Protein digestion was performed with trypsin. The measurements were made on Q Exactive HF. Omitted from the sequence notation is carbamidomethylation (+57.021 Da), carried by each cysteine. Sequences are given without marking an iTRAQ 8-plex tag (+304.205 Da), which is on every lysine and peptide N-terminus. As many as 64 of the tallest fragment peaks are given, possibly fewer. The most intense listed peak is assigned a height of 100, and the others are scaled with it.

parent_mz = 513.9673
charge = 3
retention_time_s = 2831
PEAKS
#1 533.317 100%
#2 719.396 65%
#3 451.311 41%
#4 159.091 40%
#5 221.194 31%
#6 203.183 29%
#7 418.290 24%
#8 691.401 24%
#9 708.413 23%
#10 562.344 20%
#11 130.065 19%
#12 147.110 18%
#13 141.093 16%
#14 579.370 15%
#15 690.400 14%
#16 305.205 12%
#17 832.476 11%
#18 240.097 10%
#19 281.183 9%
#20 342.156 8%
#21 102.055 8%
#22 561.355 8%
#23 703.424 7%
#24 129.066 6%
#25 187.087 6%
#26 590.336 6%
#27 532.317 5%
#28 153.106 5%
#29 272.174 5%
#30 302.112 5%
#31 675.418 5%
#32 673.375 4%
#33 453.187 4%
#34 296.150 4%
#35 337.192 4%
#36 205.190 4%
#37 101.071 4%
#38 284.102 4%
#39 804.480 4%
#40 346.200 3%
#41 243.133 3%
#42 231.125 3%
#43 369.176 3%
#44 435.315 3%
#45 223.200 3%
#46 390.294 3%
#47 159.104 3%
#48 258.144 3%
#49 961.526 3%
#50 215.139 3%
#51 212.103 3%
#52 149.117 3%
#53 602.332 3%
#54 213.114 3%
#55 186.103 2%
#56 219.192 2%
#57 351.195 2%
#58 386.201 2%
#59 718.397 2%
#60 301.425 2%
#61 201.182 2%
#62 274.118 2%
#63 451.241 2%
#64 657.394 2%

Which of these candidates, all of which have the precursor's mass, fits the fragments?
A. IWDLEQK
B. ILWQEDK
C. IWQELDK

It is A, IWDLEQK. Matches among the b and y ions: 7 for A, 2 for B and 2 for C.

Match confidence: 90%
Close rivals: IDWLEQK: 5%
Marked peaks (first sequence): immonium Q = 101.07, immonium E = 102.06, immonium W = 159.09, int. LE-CO = 215.14, int. LE = 243.13, int. WD-CO = 274.12, int. WD = 302.11, y_3-NH3++ = 346.20, a_1 = 390.29, b_1 = 418.29, y_1 = 451.31, y_2-NH3 = 562.34, y_2 = 579.37, y_3-H2O = 690.40, a_3 = 691.40, y_3 = 708.41, b_3 = 719.40, y_4-NH3 = 804.48, b_4 = 832.48, b_5 = 961.53